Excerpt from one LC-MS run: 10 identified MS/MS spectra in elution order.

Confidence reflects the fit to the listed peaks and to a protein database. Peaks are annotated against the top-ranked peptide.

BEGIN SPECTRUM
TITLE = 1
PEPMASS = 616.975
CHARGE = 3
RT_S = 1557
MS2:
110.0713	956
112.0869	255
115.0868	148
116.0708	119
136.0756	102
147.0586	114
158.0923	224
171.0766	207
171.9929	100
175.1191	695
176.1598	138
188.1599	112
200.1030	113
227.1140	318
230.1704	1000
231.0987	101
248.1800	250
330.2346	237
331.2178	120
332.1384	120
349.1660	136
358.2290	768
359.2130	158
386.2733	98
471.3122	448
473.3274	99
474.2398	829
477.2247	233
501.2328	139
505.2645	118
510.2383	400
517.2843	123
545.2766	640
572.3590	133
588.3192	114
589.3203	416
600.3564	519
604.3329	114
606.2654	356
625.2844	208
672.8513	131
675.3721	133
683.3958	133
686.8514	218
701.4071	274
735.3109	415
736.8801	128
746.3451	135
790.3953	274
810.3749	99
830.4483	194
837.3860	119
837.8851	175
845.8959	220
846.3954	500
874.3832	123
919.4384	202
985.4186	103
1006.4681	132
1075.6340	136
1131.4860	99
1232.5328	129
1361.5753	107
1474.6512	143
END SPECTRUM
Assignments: 175.1191 y1; 349.1660 y2; 477.2247 y3; 606.2654 y4; 735.3109 y5; 510.2383 y7(2+); 625.2844 y9(2+); 746.3451 y11(2+); 358.2290 b1; 471.3122 b2; 600.3564 b3; 701.4071 b4; 830.4483 b5; 686.8514 b9(2+); 158.0923 y1-NH3; 332.1384 y2-NH3; 874.3832 y6-NH3; 501.2328 y7-H2O(2+); 1131.4860 y8-NH3; 1232.5328 y9-NH3; 1361.5753 y10-NH3; 1474.6512 y11-NH3; 683.3958 b4-H2O; 330.2346 a1; 572.3590 a3; 231.0987 internal ET; 112.0869 Imm-R-NH3; 230.1704 whole tag
Leading candidate: [+229.1629]-QLETEQREEQC[+71.0371]R
Assignment confidence: probable
From protein: Phosducin-like protein (PDCL, Q13371); Location: 71-82

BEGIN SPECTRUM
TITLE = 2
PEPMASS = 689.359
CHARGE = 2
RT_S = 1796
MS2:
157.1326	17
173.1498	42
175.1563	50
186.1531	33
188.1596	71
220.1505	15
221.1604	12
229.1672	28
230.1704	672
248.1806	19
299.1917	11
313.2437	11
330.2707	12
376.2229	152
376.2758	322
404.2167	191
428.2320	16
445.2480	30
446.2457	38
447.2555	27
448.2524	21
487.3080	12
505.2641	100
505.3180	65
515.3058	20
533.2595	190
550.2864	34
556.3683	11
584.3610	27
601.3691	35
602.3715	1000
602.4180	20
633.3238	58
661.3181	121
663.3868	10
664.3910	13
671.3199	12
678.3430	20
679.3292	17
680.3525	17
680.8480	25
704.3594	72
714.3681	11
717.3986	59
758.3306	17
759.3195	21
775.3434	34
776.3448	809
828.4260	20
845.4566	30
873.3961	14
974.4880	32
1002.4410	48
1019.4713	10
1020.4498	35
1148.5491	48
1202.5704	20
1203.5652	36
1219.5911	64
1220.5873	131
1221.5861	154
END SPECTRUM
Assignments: 376.2758 y1; 505.3180 y2; 602.3715 y3; 717.3986 y4; 845.4566 y5; 404.2167 b1; 533.2595 b2; 661.3181 b3; 776.3448 b4; 873.3961 b5; 1002.4410 b6; 487.3080 y2-H2O; 584.3610 y3-H2O; 828.4260 y5-NH3; 758.3306 b4-H2O; 759.3195 b4-NH3; 376.2229 a1; 505.2641 a2; 633.3238 a3; 680.3525 prec-H2O(2+); 680.8480 prec-NH3(2+); 230.1704 whole tag
Leading candidate: [+229.1629]-C[+71.0371]EQDPEK[+229.1629]
Assignment confidence: probable
From protein: Exocyst complex component 8 (EXOC8, Q8IYI6); Location: 664-670

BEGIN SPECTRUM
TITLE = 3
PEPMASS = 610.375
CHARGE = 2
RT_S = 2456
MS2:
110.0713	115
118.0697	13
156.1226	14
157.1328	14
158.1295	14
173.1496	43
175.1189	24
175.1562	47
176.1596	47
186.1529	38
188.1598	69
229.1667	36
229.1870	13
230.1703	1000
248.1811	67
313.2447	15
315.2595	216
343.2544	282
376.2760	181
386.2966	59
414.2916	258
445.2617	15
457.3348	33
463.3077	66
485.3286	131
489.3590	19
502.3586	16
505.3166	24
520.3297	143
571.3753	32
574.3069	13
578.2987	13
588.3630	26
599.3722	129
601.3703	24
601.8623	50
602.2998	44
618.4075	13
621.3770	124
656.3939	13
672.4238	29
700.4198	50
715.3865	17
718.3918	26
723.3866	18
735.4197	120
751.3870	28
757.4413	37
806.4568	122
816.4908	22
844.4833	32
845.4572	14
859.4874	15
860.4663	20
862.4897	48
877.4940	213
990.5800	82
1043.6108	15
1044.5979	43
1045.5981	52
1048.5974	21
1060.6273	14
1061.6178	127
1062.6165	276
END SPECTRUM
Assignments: 376.2760 y1; 463.3077 y2; 520.3297 y3; 621.3770 y4; 735.4197 y5; 806.4568 y6; 877.4940 y7; 343.2544 b1; 414.2916 b2; 485.3286 b3; 599.3722 b4; 700.4198 b5; 757.4413 b6; 718.3918 y5-NH3; 859.4874 y7-H2O; 860.4663 y7-NH3; 315.2595 a1; 386.2966 a2; 457.3348 a3; 571.3753 a4; 672.4238 a5; 601.3703 prec-H2O(2+); 601.8623 prec-NH3(2+); 230.1703 whole tag
Leading candidate: [+229.1629]-LAANTGSK[+229.1629]
Assignment confidence: confident
From protein: Dimethyladenosine transferase 1, mitochondrial (TFB1M, Q8WVM0); Location: 184-191

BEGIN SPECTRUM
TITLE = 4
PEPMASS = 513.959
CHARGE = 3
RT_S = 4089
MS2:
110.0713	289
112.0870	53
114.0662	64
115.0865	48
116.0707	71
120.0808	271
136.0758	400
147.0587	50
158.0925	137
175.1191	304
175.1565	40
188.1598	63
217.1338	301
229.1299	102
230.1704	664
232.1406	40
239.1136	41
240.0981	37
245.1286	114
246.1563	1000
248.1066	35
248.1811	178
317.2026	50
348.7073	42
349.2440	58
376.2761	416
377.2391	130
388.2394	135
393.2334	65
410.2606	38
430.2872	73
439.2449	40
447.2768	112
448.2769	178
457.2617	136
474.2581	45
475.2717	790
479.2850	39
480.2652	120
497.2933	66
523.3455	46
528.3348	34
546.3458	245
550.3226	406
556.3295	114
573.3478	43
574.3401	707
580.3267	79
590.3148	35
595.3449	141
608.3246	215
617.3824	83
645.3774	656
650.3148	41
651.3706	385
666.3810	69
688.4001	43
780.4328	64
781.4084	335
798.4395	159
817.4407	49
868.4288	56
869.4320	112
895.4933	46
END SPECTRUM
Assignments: 376.2761 y1; 550.3226 y2; 651.3706 y3; 798.4395 y4; 895.4933 y5; 317.2026 b1; 388.2394 b2; 475.2717 b3; 574.3401 b4; 645.3774 b5; 780.4328 y4-H2O; 781.4084 y4-NH3; 439.2449 y5-H2O(2+); 457.2617 b3-H2O; 556.3295 b4-H2O; 447.2768 a3; 546.3458 a4; 617.3824 a5; 217.1338 internal PF-CO; 245.1286 internal PF; 120.0808 Imm-F; 230.1704 whole tag
Leading candidate: [+229.1629]-SASVAPFTC[+71.0371]K[+229.1629]
Assignment confidence: probable
From protein: Nuclear pore complex protein Nup153 (NUP153, P49790); Location: 1057-1066

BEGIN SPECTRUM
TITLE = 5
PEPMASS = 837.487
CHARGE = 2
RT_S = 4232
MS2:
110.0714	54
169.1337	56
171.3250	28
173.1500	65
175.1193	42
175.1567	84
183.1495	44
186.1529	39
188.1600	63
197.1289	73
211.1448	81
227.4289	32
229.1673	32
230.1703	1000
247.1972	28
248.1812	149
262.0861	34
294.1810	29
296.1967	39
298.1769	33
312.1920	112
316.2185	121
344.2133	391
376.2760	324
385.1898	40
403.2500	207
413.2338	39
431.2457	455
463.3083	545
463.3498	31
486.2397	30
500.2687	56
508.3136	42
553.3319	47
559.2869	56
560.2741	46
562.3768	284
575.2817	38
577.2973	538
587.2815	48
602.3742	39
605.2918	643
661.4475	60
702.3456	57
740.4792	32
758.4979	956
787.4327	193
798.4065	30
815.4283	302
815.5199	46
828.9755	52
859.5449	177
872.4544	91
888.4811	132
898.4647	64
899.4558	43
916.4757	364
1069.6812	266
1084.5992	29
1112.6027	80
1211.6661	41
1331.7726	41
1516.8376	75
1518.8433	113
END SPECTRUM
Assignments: 376.2760 y1; 463.3083 y2; 562.3768 y3; 661.4475 y4; 758.4979 y5; 859.5449 y6; 1069.6812 y8; 344.2133 b1; 431.2457 b2; 605.2918 b3; 702.3456 b4; 815.4283 b5; 916.4757 b6; 1112.6027 b8; 1211.6661 b9; 413.2338 b2-H2O; 587.2815 b3-H2O; 798.4065 b5-NH3; 898.4647 b6-H2O; 899.4558 b6-NH3; 316.2185 a1; 403.2500 a2; 577.2973 a3; 787.4327 a5; 888.4811 a6; 1084.5992 a8; 828.9755 prec-NH3(2+); 169.1337 internal PV-CO; 183.1495 internal PL-CO; 197.1289 internal PV; 211.1448 internal PL; 262.0861 internal SC[+71.0371]; 294.1810 internal PLT-H2O; 296.1967 internal PVV; 298.1769 internal TPV; 312.1920 internal PLT; 385.1898 internal C[+71.0371]PL; 486.2397 internal C[+71.0371]PLT; 508.3136 internal PLTPV; 230.1703 whole tag
Leading candidate: [+229.1629]-NSC[+71.0371]PLTPVVSK[+229.1629]
Assignment confidence: probable
From protein: rRNA methyltransferase 1, mitochondrial (MRM1, Q6IN84); Location: 180-190

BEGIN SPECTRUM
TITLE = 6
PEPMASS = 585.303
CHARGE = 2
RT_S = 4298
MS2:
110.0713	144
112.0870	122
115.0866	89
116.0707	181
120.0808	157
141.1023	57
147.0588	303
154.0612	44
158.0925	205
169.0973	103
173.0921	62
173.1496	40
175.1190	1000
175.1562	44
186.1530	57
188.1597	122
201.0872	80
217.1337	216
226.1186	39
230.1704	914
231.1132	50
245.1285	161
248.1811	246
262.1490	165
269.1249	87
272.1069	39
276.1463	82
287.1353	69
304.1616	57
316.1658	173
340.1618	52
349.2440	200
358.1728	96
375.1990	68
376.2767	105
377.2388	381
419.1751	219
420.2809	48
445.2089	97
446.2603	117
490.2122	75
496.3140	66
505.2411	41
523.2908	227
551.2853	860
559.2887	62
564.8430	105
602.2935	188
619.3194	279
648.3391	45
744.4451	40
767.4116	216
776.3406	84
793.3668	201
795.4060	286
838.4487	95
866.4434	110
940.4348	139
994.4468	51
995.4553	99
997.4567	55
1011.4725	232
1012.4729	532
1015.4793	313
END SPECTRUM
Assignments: 175.1190 y1; 304.1616 y2; 375.1990 y3; 619.3194 y5; 793.3668 y6; 377.2388 b1; 551.2853 b2; 648.3391 b3; 795.4060 b4; 866.4434 b5; 158.0925 y1-NH3; 287.1353 y2-NH3; 358.1728 y3-NH3; 505.2411 y4-NH3; 602.2935 y5-NH3; 776.3406 y6-NH3; 349.2440 a1; 523.2908 a2; 767.4116 a4; 838.4487 a5; 173.0921 internal AE-CO; 201.0872 internal AE; 217.1337 internal PF-CO; 245.1285 internal PF; 272.1069 internal C[+71.0371]P; 316.1658 internal PFA; 419.1751 internal C[+71.0371]PF; 445.2089 internal PFAE; 490.2122 internal C[+71.0371]PFA; 112.0870 Imm-R-NH3; 120.0808 Imm-F; 230.1704 whole tag
Leading candidate: [+229.1629]-FC[+71.0371]PFAER
Assignment confidence: probable
From protein: Glutathione S-transferase omega-1 (GSTO1, P78417); Location: 31-37

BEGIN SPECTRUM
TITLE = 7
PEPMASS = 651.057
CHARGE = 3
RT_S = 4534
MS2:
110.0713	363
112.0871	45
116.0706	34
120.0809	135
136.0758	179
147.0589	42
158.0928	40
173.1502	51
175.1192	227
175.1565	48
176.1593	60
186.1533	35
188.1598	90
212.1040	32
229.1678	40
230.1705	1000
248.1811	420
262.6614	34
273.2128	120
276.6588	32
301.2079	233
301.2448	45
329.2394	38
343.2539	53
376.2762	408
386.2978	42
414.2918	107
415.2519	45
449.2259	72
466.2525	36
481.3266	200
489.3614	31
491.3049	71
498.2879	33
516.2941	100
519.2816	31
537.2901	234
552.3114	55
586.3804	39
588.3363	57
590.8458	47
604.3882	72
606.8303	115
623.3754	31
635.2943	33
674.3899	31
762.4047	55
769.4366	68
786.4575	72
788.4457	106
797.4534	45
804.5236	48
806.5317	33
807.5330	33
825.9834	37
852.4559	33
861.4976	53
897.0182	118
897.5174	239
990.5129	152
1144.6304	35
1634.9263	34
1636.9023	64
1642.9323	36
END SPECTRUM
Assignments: 376.2762 y1; 491.3049 y2; 604.3882 y3; 481.3266 y4(2+); 769.4366 y9(2+); 825.9834 y10(2+); 301.2079 b1; 414.2918 b2; 588.3363 b3; 762.4047 b5; 990.5129 b7; 674.3899 b8(2+); 788.4457 b10(2+); 586.3804 y3-H2O; 273.2128 a1; 386.2978 a2; 230.1705 whole tag
Leading candidate: [+229.1629]-AIC[+71.0371]SSIDK[+229.1629]LDK[+229.1629]
Assignment confidence: probable
From protein: Histidine--tRNA ligase, mitochondrial (HARS2, P49590); Location: 234-244

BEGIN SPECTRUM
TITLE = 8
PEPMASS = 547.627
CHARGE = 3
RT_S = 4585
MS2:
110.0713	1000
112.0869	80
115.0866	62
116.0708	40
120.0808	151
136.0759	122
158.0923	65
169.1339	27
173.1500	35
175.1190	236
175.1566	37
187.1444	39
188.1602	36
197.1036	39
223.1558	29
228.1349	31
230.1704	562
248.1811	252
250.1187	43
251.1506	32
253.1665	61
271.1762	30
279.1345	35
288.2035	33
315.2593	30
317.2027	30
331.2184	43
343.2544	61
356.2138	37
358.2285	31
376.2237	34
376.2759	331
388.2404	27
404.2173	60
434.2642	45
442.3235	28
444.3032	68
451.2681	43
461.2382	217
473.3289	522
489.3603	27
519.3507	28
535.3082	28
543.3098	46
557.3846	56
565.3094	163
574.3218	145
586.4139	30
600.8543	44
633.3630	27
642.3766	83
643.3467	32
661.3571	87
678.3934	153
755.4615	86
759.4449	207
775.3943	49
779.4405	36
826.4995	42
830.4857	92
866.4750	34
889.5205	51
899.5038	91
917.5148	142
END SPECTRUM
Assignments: 175.1190 y1; 288.2035 y2; 451.2681 y3; 565.3094 y4; 678.3934 y5; 779.4405 y6; 866.4750 y7; 404.2173 b1; 461.2382 b2; 574.3218 b3; 661.3571 b4; 775.3943 b5; 158.0923 y1-NH3; 271.1762 y2-NH3; 643.3467 b4-H2O; 376.2237 a1; 633.3630 a4; 112.0869 Imm-R-NH3; 136.0759 Imm-Y; 230.1704 whole tag
Leading candidate: [+229.1629]-C[+71.0371]GLSNSTLNYLR
Assignment confidence: probable
From protein: LIM domain-binding protein 1 (LDB1, Q86U70); Location: 233-244

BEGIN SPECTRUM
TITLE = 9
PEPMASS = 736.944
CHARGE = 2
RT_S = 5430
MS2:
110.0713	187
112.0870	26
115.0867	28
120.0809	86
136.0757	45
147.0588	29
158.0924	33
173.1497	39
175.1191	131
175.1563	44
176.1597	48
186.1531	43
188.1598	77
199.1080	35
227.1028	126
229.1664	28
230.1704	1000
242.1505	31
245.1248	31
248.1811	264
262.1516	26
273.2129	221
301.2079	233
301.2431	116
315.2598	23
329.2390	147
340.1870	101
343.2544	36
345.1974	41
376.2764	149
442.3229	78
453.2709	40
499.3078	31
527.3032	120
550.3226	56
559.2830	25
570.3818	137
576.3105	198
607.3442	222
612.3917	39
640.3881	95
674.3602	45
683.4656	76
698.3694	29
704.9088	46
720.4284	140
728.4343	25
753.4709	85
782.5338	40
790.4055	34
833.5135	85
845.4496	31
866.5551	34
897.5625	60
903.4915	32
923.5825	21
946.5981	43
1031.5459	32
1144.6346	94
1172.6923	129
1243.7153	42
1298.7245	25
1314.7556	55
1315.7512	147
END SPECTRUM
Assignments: 376.2764 y1; 550.3226 y2; 607.3442 y3; 720.4284 y4; 833.5135 y5; 946.5981 y6; 1172.6923 y8; 301.2079 b1; 527.3032 b3; 640.3881 b4; 753.4709 b5; 866.5551 b6; 923.5825 b7; 273.2129 a1; 499.3078 a3; 612.3917 a4; 728.4343 prec-NH3(2+); 340.1870 internal PEI; 453.2709 internal PEIL; 230.1704 whole tag
Leading candidate: [+229.1629]-APEILLGC[+71.0371]K[+229.1629]
Assignment confidence: probable
From protein: Cyclin-dependent kinase 2 (CDK2, P24941); Location: 170-178
Likely co-fragmented peptide: [+229.1629]-VLQIVDNTVSR (2+), giving 175.1191 y1; 262.1516 y2; 442.3229 b2; 570.3818 b3; 576.3105 y5; 683.4656 b4; 782.5338 b5; 790.4055 y7; 897.5625 b6; 903.4915 y8; 1031.5459 y9; 1144.6346 y10

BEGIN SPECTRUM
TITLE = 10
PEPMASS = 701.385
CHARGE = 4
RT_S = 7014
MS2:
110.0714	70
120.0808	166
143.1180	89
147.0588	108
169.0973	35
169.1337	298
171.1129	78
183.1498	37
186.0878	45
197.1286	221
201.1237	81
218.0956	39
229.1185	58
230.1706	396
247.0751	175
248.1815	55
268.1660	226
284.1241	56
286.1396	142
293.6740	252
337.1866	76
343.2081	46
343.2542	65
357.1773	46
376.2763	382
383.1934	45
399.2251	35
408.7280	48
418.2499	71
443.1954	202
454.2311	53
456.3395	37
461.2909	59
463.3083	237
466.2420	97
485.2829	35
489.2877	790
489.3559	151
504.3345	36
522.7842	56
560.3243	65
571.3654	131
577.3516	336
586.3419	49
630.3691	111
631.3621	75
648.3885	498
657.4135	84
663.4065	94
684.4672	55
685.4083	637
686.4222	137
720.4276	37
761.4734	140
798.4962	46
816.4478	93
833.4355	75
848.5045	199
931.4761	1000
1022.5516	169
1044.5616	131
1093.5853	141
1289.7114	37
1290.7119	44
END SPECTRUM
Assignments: 376.2763 y1; 463.3083 y2; 577.3516 y3; 648.3885 y4; 761.4734 y5; 848.5045 y6; 1022.5516 y7; 1093.5853 y8; 1289.7114 y10; 418.2499 b2; 489.2877 b3; 586.3419 b4; 685.4083 b5; 816.4478 b6; 931.4761 b7; 1044.5616 b8; 560.3243 y3-NH3; 631.3621 y4-NH3; 461.2909 a3; 657.4135 a5; 143.1180 internal LG-CO; 169.0973 internal AP; 169.1337 internal PV-CO; 171.1129 internal LG; 186.0878 internal AN; 197.1286 internal PV; 201.1237 internal SI; 229.1185 internal DL; 247.0751 internal MD; 268.1660 internal APV; 284.1241 internal DAP; 286.1396 internal GLD; 357.1773 internal GLDA; 383.1934 internal DAPV; 399.2251 internal DLLG; 443.1954 internal PVMD; 230.1706 whole tag; 1290.7119 y10 iso1
Leading candidate: [+229.1629]-STAPVMDLLGLDAPVAC[+71.0371]SIANSK[+229.1629]
Assignment confidence: probable
From protein: Stromal membrane-associated protein 2 (SMAP2, Q8WU79); Location: 180-202

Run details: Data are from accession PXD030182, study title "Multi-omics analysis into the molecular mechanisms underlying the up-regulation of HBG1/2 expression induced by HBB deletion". The sample is from Homo sapiens. Experimental condition: strain: HUDEP2; material: cells; mixed conditions: wild type and HBB knockout. Digested with trypsin. Acquisition details: instrument LTQ Orbitrap, fragmentation HCD.